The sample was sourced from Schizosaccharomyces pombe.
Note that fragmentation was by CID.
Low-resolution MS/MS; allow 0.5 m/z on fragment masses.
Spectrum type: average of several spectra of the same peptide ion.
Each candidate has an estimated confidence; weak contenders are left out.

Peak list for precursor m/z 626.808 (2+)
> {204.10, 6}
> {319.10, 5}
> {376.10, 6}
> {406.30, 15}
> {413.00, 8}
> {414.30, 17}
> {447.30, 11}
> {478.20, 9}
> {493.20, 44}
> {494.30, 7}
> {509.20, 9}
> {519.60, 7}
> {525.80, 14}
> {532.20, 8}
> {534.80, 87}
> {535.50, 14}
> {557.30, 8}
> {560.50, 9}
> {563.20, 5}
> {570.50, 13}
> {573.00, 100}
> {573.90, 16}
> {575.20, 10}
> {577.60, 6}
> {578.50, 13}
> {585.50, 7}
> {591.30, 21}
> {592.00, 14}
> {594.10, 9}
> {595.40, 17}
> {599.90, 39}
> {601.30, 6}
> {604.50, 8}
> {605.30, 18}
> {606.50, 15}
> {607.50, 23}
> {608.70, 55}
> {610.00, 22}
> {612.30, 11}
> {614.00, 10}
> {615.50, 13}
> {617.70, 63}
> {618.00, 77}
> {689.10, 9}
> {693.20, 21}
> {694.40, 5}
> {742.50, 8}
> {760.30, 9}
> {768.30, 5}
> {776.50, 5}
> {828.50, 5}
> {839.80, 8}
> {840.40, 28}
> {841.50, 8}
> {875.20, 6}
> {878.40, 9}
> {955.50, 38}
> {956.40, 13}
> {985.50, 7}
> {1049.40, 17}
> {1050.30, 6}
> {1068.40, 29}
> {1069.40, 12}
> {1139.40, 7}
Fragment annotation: 204.10 [y2+]; 319.10 [y3+]; 406.30 [y4+]; 493.20 [y5+]; 693.20 [y7+]; 840.40 [y8+]; 955.50 [y9+]; 478.20 [y9++]; 1068.40 [y10+]; 534.80 [y10++]; 1139.40 [y11+]; 570.50 [y11++]; 560.50 [b5+]; 760.30 [b7+]; 1049.40 [b10+]; 742.50 [b7-H2O+]; 532.20 [a5+]; 618.00 [parent-H2O++]; 494.30 [y5+ M+1]; 841.50 [y8+ M+1]; 956.40 [y9+ M+1]; 1050.30 [b10+ M+1]; 1069.40 [y10+ M+1]
Best hit: LALDM(ox)SLSSDGK (0.99)
Monoisotopic mass: 1251.6017 Da | Share of listed intensity explained: 42% | Protein: ATP-dependent helicase fft2 (fft2, O74842) | Location: 1065-1076 | Species: Schizosaccharomyces pombe | Order not shown by the fragments: S6-L7, G11-K12